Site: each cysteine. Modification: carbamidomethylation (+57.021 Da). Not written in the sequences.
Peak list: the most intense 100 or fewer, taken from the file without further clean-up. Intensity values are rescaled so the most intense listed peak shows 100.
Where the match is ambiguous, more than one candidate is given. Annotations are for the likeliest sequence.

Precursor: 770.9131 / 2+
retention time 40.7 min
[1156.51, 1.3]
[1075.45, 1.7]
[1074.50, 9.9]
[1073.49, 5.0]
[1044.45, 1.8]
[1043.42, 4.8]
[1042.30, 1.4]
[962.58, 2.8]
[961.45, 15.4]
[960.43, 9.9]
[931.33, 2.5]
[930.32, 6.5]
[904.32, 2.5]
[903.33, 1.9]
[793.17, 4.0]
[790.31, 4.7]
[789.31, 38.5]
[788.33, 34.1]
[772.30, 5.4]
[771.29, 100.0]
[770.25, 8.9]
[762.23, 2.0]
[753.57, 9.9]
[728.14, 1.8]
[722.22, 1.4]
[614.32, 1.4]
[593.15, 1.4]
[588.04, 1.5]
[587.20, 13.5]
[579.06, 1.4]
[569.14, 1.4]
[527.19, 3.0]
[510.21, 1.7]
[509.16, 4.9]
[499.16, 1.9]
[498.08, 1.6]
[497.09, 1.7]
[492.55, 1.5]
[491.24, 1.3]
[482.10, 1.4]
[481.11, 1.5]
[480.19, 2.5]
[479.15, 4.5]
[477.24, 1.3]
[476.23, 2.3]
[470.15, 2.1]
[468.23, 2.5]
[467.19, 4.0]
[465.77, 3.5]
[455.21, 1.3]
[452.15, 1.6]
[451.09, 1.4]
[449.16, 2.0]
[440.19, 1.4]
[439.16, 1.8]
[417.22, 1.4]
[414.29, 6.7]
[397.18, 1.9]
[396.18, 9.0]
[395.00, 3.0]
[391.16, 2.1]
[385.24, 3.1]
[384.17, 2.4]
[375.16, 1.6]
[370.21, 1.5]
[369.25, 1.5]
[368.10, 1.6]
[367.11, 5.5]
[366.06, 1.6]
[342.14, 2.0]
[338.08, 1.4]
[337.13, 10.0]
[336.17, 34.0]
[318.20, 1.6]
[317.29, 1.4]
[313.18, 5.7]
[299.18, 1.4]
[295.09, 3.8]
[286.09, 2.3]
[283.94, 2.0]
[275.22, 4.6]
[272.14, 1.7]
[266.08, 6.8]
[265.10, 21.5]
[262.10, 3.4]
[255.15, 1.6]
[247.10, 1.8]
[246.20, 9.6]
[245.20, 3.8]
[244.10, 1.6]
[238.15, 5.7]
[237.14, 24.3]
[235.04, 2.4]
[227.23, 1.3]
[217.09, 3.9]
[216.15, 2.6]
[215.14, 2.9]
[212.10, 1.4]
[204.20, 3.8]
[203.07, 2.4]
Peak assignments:
246.20  y(2) +AR
593.15  y(5) +TMD
722.22  y(6) +E
793.17  y(7) +A
930.32  y(8) +H
1043.42  y(9) +I
1156.51  y(10) +I
385.24  b(4)
367.11  b(4)-H2O
368.10  b(4)-H2O isotope
931.33  y(8) isotope
1044.45  y(9) isotope
Candidate: LGLTIIHAETMDAR
Chance of being right: 0.90
Formula: C66H113N19O21S; Calculated mass: 1539.8079 Da; Intensity explained: 8%; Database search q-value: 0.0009; Organism: Bacillus subtilis; Residues the ladder does not order: L1-T4, T10-D12, A13-R14

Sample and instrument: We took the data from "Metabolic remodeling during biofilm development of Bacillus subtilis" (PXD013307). Organism(s): Bacillus subtilis subsp. subtilis NCIB 3610 = ATCC 6051 = DSM 10. Experimental condition: strain: NCIB 3610; material: pellicle biofilm cells; time: 28 h. Proteins were digested with trypsin. How were the ions fragmented? By HCD. The fragment scans are low resolution (about ±0.5 m/z).